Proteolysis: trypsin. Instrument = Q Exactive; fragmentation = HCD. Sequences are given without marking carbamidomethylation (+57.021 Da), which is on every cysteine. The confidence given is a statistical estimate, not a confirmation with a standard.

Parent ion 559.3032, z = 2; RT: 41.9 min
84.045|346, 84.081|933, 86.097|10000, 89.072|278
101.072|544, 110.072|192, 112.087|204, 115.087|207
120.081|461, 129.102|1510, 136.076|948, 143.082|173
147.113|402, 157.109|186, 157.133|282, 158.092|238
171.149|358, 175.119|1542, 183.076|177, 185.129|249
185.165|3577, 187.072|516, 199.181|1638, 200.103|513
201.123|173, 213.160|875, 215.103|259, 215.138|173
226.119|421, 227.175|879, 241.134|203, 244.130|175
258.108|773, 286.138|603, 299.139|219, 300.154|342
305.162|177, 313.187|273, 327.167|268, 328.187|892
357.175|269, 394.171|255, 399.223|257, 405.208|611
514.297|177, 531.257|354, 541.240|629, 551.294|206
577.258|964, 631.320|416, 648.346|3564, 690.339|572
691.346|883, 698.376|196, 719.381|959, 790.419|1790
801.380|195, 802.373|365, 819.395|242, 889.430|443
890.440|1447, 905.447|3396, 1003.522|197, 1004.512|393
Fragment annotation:
ion	m/z
y_1 +R	175.119
y_5	551.294
y_6 +P	648.346
y_7 +A	719.381
y_8 +A	790.419
y_9 +D	905.447
y_10 +V	1004.512
b_2 +IV	213.160
b_3 +D	328.187
b_4 +A	399.223
y_1-H2O	157.109
y_1-NH3	158.092
y_2-NH3	305.162
y_6-NH3	631.320
a_2	185.165
internal AA-CO	115.087
internal AA	143.082
internal DA	187.072
internal VD	215.103
internal DAA	258.108
internal VDA	286.138
internal AAPS	327.167
internal VDAA	357.175
immonium L/I	86.097
immonium R-NH3	112.087
immonium F	120.081
Call: IVDAAPSAAFR
Estimated probability: 0.99
Formula: C50H80N14O15 | Theoretical neutral mass: 1116.5928 Da | Explained intensity: 63% | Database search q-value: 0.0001